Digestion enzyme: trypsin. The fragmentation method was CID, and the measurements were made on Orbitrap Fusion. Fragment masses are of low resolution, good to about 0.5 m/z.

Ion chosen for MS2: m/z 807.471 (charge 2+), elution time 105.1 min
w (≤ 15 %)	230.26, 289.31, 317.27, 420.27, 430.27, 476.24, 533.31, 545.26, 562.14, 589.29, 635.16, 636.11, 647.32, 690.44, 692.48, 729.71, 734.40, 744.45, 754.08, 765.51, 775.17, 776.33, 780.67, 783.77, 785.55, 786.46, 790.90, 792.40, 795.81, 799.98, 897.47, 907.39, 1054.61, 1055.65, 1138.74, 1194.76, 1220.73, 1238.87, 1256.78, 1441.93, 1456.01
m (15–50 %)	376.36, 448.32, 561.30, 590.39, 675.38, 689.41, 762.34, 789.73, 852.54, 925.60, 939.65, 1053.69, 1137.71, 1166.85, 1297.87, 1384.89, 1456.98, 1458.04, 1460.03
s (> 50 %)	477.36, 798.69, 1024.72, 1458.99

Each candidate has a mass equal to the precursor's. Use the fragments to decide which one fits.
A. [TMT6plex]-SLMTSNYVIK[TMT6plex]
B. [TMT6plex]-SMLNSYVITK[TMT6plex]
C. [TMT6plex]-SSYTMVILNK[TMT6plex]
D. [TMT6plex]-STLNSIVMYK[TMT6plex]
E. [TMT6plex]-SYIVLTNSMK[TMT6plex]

B - [TMT6plex]-SMLNSYVITK[TMT6plex].

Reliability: 0.99
Marked peaks:
289.31: a1
317.27: b1
376.36: y1
420.27: a2
430.27: b2-H2O
448.32: b2
477.36: y2
533.31: a3
561.30: b3
562.14: b3 13C
590.39: y3
647.32: a4
675.38: b4
689.41: y4
690.44: y4 13C
734.40: a5
744.45: b5-H2O
762.34: b5
798.69: parent-H2O^2+
852.54: y5
897.47: a6
907.39: b6-H2O
925.60: b6
939.65: y6
1024.72: b7
1053.69: y7
1054.61: y7 13C
1137.71: b8
1138.74: b8 13C
1166.85: y8
1220.73: b9-H2O
1238.87: b9
1297.87: y9